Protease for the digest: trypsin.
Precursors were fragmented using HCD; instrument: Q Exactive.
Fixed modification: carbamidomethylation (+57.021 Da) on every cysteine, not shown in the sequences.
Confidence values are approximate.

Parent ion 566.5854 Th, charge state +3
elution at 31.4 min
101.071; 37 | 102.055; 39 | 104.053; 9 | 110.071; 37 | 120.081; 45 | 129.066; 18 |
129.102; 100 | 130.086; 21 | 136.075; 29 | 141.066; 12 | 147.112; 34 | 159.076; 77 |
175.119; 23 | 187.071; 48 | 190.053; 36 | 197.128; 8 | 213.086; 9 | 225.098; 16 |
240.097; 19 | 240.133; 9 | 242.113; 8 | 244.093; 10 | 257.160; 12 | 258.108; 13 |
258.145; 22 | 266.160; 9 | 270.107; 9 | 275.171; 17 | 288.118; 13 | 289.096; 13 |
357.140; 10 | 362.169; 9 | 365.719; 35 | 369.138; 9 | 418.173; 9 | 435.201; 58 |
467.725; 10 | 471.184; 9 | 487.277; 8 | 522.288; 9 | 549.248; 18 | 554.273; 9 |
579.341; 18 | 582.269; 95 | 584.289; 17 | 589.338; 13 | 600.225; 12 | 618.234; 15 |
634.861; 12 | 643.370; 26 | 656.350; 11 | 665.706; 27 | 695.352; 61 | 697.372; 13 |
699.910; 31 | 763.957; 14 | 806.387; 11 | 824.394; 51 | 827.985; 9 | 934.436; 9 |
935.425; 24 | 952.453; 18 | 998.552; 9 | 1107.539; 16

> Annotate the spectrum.
y1 +K: 147.11
y2 +Q: 275.17
y3 +C: 435.20
y4 +F: 582.27
y5 +L: 695.35
y6 +E: 824.39
y7 +Q: 952.45
b2 +DA: 187.07
b3 +T: 288.12
b6 +SNE: 618.23
y1-H2O: 129.10
y1-NH3: 130.09
y2-H2O: 257.16
y2-NH3: 258.15
y3-NH3: 418.17
y6-H2O: 806.39
y7-H2O: 934.44
y7-NH3: 935.43
y7-H2O 2+: 467.73
b3-H2O: 270.11
b4-H2O: 357.14
b5-H2O: 471.18
b6-H2O: 600.23
a2: 159.08
EQ-H2O internal: 240.10
NE internal: 244.09
EQ internal: 258.11
CQ internal: 289.10
LFCQ internal: 549.25
Imm-Q: 101.07
Imm-E: 102.06
Imm-F: 120.08

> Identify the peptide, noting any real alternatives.
1. DATSNEQQELFCQK (near certain)

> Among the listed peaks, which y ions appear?
y1, y2, y3, y4, y5, y6 and y7.

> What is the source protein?
Serine/threonine-protein phosphatase 2A 56 kDa regulatory subunit alpha isoform (PPP2R5A, Q15172), residues 61 to 74.

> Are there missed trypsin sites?
Missed sites: 0.

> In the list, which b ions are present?
b2, b3 and b6.